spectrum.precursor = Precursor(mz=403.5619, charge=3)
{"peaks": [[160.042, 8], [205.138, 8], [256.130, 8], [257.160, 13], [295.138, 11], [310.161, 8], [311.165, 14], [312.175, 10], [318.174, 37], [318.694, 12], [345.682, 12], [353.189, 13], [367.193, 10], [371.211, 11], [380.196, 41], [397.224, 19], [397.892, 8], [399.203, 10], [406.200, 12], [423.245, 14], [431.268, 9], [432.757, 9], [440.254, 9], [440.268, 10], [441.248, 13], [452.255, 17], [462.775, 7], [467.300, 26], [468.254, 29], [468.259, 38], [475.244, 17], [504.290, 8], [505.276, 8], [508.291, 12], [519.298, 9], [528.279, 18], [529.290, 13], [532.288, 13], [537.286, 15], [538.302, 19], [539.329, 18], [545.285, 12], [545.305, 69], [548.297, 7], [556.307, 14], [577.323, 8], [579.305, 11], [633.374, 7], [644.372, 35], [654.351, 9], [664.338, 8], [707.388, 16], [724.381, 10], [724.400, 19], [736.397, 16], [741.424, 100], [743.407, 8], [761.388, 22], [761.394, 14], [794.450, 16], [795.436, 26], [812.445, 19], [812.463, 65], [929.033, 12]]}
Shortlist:
- PNGKAPVNINGK: 0.99
PTMs: none; Chemical formula: C52H89N17O16; Explained intensity: 48%; Bonds covered: 7 of 11; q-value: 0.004; Neutral mass: 1207.664 Da; Termini: one end was not made by the enzyme
Peaks accounted for: 257.160 -> int GKA, 318.174 -> y3, 371.211 -> y7^2, 380.196 -> b4-NH3, 397.224 -> b4, 397.892 -> p-NH3^3, 431.268 -> y4, 441.248 -> int VNIN, 468.254 -> b5, 528.279 -> y5-NH3, 545.305 -> y5, 556.307 -> y11^2, 644.372 -> y6, 724.400 -> y7-NH3, 741.424 -> y7, 761.394 -> b8-NH3, 795.436 -> y8-NH3, 812.463 -> y8

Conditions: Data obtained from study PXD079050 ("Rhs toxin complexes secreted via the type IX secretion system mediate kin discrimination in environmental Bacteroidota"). This sample is of Chryseobacterium nematophagum origin. The sample: material: culture supernatant (secreted proteins); genotype: wild type; time: overnight culture; extract: TCA precipitation. The digesting enzyme was trypsin. Instrument of acquisition: timsTOF HT.